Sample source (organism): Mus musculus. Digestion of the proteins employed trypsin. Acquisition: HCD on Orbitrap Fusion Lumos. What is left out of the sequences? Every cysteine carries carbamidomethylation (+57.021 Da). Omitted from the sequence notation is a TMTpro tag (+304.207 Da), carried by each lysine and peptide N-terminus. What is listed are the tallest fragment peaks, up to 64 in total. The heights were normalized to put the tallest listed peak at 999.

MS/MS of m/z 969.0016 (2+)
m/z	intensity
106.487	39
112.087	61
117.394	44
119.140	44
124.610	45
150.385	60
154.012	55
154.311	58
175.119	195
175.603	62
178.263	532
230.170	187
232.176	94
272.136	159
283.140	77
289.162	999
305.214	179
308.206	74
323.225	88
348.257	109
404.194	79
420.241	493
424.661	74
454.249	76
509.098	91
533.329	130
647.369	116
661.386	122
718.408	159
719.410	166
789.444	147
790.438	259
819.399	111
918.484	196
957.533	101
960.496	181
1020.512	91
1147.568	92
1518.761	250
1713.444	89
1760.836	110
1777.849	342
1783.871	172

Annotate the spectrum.
112.09: immonium R-NH3 | 175.12: y1 | 272.14: y2-NH3 | 289.16: y2 | 305.21: whole tag | 404.19: y3 | 420.24: b1 | 533.33: b2 | 661.39: b3 | 790.44: b4 | 819.40: y8 | 918.48: b5 | 960.50: parent-NH3^2 | 1147.57: y11

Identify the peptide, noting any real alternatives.
DLQEQSLGASLSDNR (prob. 99%)

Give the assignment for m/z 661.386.
Identity of m/z 661.386: b3 - the first 3 residues (DLQ), charge 1+.

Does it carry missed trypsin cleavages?
It has none.

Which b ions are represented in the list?
b1, b2, b3, b4 and b5.

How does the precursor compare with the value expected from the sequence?
The expected m/z is 968.9984, making the error +3.3 ppm.